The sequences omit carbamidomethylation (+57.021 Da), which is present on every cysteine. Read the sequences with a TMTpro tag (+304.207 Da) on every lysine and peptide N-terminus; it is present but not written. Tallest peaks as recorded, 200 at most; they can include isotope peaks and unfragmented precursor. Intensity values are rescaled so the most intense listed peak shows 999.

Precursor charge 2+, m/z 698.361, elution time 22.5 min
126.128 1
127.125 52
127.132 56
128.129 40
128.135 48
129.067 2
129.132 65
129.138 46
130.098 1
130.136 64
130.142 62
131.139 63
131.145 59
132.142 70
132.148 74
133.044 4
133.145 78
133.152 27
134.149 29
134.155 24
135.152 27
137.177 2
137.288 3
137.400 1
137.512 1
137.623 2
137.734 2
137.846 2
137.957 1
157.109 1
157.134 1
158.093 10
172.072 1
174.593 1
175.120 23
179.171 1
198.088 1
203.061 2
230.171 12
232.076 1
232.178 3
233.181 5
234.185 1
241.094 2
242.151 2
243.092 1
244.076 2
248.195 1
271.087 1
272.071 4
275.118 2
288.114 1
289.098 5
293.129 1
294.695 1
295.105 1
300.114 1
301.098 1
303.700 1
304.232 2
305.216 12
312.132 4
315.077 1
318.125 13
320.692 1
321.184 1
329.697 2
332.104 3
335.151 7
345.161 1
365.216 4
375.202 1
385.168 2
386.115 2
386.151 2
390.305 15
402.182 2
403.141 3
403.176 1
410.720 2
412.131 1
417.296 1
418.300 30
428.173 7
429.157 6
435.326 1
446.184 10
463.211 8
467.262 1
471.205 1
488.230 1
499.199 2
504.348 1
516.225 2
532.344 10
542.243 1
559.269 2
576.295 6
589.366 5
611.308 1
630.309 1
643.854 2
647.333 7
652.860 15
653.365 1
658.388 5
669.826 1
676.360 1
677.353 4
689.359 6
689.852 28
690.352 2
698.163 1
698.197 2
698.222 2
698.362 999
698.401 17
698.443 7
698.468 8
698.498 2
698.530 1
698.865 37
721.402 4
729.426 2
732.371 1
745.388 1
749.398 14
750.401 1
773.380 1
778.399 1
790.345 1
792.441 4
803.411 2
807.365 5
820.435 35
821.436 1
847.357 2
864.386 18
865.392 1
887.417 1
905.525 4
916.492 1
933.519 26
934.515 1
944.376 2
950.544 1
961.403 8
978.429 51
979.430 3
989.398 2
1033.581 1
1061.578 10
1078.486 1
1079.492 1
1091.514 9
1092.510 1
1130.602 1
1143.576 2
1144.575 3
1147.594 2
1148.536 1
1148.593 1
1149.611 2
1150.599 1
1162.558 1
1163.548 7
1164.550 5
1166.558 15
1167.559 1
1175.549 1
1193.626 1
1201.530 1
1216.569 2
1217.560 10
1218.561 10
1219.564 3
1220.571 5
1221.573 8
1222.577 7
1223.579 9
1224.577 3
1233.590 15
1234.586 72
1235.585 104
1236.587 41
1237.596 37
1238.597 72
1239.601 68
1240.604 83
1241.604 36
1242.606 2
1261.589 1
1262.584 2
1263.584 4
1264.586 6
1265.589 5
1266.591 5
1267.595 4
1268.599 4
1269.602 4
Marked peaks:
- 126.128: reporter
- 127.125: reporter
- 127.132: reporter
- 128.129: reporter
- 128.135: reporter
- 129.132: reporter
- 129.138: reporter
- 130.136: reporter
- 130.142: reporter
- 131.139: reporter
- 131.145: reporter
- 132.142: reporter
- 132.148: reporter
- 133.044: C(cam) immonium
- 133.145: reporter
- 133.152: reporter
- 134.149: reporter
- 134.155: reporter
- 135.152: reporter
- 157.109: y1-H2O
- 158.093: y1-NH3
- 175.120: y1
- 289.098: int(GCA)
- 305.216: whole tag
- 318.125: y2-NH3
- 332.104: int(NGC)
- 335.151: y2
- 345.161: int(CAI)
- 390.305: a1
- 402.182: int(IQC)
- 403.141: int(NGCA)
- 418.300: b1
- 446.184: y3-NH3
- 463.211: y3
- 504.348: a2
- 532.344: b2
- 559.269: y4-NH3
- 576.295: y4
- 589.366: b3
- 630.309: y5-NH3
- 647.333: y5
- 689.359: precursor-H2O 2+
- 689.852: precursor-NH3 2+
- 690.352: precursor-NH3 2+ 13C
- 698.362: precursor 2+
- 721.402: a4
- 732.371: b4-NH3
- 749.398: b4
- 750.401: b4 13C
- 790.345: y6-NH3
- 792.441: a5
- 803.411: b5-NH3
- 807.365: y6
- 820.435: b5
- 821.436: b5 13C
- 847.357: y7-NH3
- 864.386: y7
- 865.392: y7 13C
- 905.525: a6
- 916.492: b6-NH3
- 933.519: b6
- 934.515: b6 13C
- 961.403: y8-NH3
- 978.429: y8
- 979.430: y8 13C
- 1033.581: a7
- 1061.578: b7
Putative peptide: INGCAIQCR (secure, 99%)
Formula: C50[13C]7H99N17[15N]2O17S2
Calculated mass: 1394.7083 Da
Matched intensity: 72%
Bond coverage: 8 of 8
Order taken from the database: none

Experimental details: Taxon: Mus musculus. Conditions of this sample: extract: streptavidin-enriched biotinylated proteins; fraction: fraction 8. Digestion protease: trypsin. The spectra were recorded with HCD fragmentation.